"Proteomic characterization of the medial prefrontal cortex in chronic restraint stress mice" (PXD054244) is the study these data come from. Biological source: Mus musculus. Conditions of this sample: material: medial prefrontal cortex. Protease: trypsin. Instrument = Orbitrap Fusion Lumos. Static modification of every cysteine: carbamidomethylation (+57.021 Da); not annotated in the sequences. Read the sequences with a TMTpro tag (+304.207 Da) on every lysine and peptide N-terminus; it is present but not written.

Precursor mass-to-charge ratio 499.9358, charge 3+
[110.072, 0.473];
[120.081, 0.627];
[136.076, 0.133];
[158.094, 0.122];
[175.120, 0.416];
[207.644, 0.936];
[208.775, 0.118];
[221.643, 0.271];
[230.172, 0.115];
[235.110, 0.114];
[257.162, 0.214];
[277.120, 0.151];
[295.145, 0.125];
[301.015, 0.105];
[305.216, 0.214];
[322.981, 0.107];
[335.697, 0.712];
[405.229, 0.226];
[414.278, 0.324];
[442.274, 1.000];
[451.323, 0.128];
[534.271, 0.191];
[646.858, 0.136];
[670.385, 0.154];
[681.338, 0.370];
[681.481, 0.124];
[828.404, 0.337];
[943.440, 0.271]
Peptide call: HLDFFEMVR 99%
Modified residues: only the fixed ones
Elemental formula: C63[13C]7H105N15[15N]2O17S
Precursor error: +5.7 ppm
Residues the ladder does not order: M7-V8
Fragment assignments: 175.120 y_1, 405.229 y_3, 534.271 y_4, 681.338 y_5, 828.404 y_6, 943.440 y_7, 442.274 b_1, 221.643 b_1++, 670.385 b_3, 335.697 b_3++, 158.094 y_1-NH3, 257.162 y_2-NH3, 414.278 a_1, 277.120 internal FE, 295.145 internal FF, 110.072 immonium H, 120.081 immonium F, 305.216 tag ion